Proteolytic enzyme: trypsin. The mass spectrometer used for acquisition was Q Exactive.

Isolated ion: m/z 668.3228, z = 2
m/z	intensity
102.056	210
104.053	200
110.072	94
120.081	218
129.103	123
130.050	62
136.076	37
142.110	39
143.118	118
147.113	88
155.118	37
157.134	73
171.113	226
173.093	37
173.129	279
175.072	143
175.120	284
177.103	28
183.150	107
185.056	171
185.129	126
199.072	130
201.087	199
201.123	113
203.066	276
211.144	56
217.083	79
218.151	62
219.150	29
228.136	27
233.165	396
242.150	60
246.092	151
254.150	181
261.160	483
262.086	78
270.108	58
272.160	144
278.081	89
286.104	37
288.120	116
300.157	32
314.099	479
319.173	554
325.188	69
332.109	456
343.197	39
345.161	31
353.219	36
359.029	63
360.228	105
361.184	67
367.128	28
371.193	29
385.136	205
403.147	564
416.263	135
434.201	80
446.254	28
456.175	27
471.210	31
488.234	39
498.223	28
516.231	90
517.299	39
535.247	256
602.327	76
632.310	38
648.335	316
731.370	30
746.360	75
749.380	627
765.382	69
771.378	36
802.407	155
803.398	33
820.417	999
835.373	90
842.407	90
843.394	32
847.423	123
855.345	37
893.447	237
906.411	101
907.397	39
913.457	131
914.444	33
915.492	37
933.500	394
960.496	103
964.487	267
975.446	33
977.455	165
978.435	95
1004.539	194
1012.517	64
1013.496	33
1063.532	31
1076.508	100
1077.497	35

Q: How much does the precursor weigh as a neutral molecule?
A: Subtract 1.00728 from the m/z and multiply the result by 2: 1334.631 Da.

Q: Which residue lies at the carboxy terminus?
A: Arginine [R].

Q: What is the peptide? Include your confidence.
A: DSEALATLTDGSR (0.99)

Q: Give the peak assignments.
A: 175.12 = y1 | 319.17 = y3 | 434.20 = y4 | 535.25 = y5 | 648.34 = y6 | 749.38 = y7 | 820.42 = y8 | 933.50 = y9 | 1004.54 = y10 | 203.07 = b2 | 332.11 = b3 | 403.15 = b4 | 516.23 = b5 | 731.37 = y7-H2O | 802.41 = y8-H2O | 803.40 = y8-NH3 | 915.49 = y9-H2O | 185.06 = b2-H2O | 314.10 = b3-H2O | 385.14 = b4-H2O | 498.22 = b5-H2O | 175.07 = a2 | 488.23 = a5 | 157.13 = AL-CO internal | 173.09 = AT internal | 185.13 = AL internal | 199.07 = SE-H2O internal | 201.09 = EA internal | 217.08 = SE internal | 270.11 = SEA-H2O internal | 288.12 = SEA internal | 102.06 = E immonium
Probably mixed in: VATVAAGYADGLAR, charge 2, m/z 667.86; its peaks: 171.11 = b2 | 272.16 = b3 | 416.26 = y4 | 602.33 = y6 | 893.45 = y9 | 964.49 = y10